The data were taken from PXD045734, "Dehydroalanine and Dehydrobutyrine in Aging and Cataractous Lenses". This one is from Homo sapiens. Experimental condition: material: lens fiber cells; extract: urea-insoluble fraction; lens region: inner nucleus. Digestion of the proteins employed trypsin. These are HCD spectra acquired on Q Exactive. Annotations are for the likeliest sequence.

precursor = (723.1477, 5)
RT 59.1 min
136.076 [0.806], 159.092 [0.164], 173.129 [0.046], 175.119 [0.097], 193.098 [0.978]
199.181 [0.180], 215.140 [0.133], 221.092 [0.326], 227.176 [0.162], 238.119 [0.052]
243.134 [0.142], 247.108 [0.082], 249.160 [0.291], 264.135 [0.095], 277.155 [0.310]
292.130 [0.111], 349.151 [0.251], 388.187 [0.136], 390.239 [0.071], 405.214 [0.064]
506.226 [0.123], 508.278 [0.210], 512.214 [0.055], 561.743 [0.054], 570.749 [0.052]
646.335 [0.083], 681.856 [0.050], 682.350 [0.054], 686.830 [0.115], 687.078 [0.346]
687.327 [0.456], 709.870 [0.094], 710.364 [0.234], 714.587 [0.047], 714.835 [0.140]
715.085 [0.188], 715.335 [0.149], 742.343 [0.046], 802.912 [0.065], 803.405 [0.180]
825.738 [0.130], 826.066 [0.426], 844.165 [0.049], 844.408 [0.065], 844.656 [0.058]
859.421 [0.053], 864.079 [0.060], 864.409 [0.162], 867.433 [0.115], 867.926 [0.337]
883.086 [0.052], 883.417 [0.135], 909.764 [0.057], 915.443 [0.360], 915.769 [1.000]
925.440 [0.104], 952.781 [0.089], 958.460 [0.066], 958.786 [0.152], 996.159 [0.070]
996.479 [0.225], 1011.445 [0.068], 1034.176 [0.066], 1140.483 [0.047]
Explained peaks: 175.119 (y1 +R), 508.278 (y8++), 646.335 (y10++ +FQ(+0.98)), 681.856 (y11++ +A), 710.364 (y12++ +G), 803.405 (y13++ +W), 867.926 (y14++ +E), 925.440 (y15++ +N(+0.98)), 826.066 (y19+++), 864.409 (y20+++ +D), 883.417 (y21+++ +G), 915.769 (y22+++ +P), 958.786 (y23+++ +E), 996.479 (y24+++ +L), 1034.176 (y25+++ +L), 221.092 (b2 +GY), 349.151 (b3 +Q), 512.214 (b4 +Y), 867.433 (b7 +LLE), 859.421 (y14-NH3++), 193.098 (a2), 199.181 (int(LL-CO)), 215.140 (int(LE-CO)), 227.176 (int(LL)), 243.134 (int(LE)), 249.160 (int(YL-CO)), 264.135 (int(YQ-CO)), 277.155 (int(YL)), 292.130 (int(YQ)), 390.239 (int(YLL)), 405.214 (int(QYL)), 136.076 (Y immonium), 159.092 (W immonium)
Matches:
1. GYQYLLEPGDFRHWN(+0.98)EWGAFQ(+0.98)PQMQSLRR [0.85]
Theoretical neutral mass: 3610.6841 Da
Backbone bonds with an ion: 17 of 28
Protein match: Beta-crystallin B1 (CRYBB1, P53674)
Location: 203-231
Species: Homo sapiens
Measured neutral mass: 3610.702 Da
Residues whose order the peaks leave open: G1-Y2, F11-W14, F20-Q21, P22-R28